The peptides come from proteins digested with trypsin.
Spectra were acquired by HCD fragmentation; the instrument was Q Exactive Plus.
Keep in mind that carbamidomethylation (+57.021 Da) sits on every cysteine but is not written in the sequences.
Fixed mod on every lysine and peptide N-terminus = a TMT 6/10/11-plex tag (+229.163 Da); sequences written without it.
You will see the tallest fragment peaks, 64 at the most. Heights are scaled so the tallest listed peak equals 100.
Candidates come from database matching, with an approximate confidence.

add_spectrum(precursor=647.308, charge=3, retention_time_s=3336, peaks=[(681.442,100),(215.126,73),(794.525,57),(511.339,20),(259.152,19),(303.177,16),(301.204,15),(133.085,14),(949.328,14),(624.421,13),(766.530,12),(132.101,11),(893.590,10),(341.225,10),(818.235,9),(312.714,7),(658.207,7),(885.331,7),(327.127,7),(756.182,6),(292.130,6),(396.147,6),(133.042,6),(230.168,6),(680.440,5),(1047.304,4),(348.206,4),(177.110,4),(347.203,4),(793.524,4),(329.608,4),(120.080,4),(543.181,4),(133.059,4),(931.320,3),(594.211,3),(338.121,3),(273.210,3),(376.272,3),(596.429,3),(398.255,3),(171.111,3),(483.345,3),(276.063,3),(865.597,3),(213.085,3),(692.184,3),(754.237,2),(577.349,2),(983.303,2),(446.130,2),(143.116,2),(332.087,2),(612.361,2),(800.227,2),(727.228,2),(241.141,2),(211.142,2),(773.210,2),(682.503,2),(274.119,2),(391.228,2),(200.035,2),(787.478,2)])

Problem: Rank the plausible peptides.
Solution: APLLGLVPDNS(ph)M(ox)DCL
Confidence in the match: 0.99
Close rivals: none found

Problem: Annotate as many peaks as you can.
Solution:
132.101	y1
133.042	imm C(cam)
143.116	internal LG-CO
171.111	internal LG
211.142	internal PL
213.085	internal PD
230.168	cleaved tag
273.210	a1
274.119	y2-H2O
276.063	internal DC
292.130	y2
301.204	b1
327.127	internal PDN
398.255	b2
483.345	a3
511.339	b3
596.429	a4
624.421	b4
681.442	b5
756.182	internal PDNS(ph)M(ox)D
766.530	a6
794.525	b6
865.597	a7
893.590	b7
949.328	y8-H3PO4
983.303	y8-CH4SO
1047.304	y8

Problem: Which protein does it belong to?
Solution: Histone chaperone asf1b-A (asf1ba, Q6NYY4), residues 183 to 197.

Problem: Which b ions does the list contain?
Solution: b1, b2, b3, b4, b5, b6 and b7.

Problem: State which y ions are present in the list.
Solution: y1, y2 and y8.

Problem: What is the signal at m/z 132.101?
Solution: It is y1 at m/z 132.101: the last residue (L), charge 1+.